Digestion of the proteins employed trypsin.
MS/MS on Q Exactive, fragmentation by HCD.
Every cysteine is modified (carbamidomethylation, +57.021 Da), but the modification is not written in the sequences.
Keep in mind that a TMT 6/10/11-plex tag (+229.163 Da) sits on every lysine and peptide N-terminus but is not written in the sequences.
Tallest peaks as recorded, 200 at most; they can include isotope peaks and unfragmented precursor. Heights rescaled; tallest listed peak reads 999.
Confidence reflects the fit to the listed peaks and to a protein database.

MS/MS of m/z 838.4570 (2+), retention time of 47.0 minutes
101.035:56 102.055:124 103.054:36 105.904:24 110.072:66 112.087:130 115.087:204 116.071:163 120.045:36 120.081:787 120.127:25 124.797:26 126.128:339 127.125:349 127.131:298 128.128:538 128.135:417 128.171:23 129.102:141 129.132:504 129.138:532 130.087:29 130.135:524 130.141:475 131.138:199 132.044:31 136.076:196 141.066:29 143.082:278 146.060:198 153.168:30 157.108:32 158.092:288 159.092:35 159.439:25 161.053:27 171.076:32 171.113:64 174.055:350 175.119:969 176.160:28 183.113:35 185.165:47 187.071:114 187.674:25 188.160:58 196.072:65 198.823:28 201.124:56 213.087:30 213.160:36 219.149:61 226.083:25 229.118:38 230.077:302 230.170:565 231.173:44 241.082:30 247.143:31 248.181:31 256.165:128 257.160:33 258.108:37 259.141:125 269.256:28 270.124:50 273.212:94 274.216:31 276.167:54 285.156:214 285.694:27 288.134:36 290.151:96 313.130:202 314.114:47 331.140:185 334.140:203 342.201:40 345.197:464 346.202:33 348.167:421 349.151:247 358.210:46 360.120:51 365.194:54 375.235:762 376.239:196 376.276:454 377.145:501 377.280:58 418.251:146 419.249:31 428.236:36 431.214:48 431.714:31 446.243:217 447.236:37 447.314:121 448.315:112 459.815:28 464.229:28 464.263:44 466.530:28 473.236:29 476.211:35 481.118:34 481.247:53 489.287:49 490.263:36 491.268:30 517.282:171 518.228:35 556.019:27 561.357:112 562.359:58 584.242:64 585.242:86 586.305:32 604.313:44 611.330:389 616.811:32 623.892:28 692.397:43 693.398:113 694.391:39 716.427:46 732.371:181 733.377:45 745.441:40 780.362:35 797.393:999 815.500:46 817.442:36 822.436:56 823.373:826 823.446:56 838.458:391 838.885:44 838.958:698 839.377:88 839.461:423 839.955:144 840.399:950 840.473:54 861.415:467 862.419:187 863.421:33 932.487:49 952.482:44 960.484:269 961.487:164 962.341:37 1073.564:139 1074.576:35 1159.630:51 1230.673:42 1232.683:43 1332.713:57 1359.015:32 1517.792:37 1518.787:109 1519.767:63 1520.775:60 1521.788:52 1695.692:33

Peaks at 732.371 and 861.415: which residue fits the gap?
The peaks are 129.044 apart, matching glutamate (E) with residue mass 129.043.

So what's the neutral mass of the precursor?
The calculation (m/z − 1.00728) × 2 returns 1674.899 Da.

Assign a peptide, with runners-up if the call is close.
DTASQEVLIDVTR
Conf.: almost certain, 99%
Runners-up: n/a

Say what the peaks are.
102.055 imm(E), 112.087 imm(R-NH3), 126.128 reporter ion, 127.125 reporter ion, 127.131 reporter ion, 128.128 reporter ion, 128.135 reporter ion, 129.132 reporter ion, 129.138 reporter ion, 130.135 reporter ion, 130.141 reporter ion, 131.138 reporter ion, 157.108 y1-H2O, 158.092 y1-NH3, 175.119 y1, 230.170 tag ion, 231.173 tag ion isotope, 259.141 y2-NH3, 276.167 y2, 342.201 internal-EVL, 345.197 b1, 346.202 b1 isotope, 358.210 y3-NH3, 375.235 y3, 376.239 y3 isotope, 418.251 a2, 428.236 b2-H2O, 446.243 b2, 464.263 y8-NH3^2, 473.236 y4-NH3, 489.287 a3, 490.263 y4, 517.282 b3, 586.305 b4-H2O, 604.313 b4, 716.427 y6, 732.371 b5, 733.377 b5 isotope, 815.500 y7, 838.458 precursor^2, 838.958 precursor^2 isotope, 839.461 precursor^2 2nd isotope, 839.955 precursor^2 3rd isotope, 861.415 b6, 862.419 b6 isotope, 863.421 b6 2nd isotope, 932.487 a7, 960.484 b7, 961.487 b7 isotope, 1073.564 b8, 1074.576 b8 isotope, 1159.630 y10, 1230.673 y11

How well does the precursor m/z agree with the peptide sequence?
The mass error is +0.2 ppm, as the calculated m/z is 838.4568.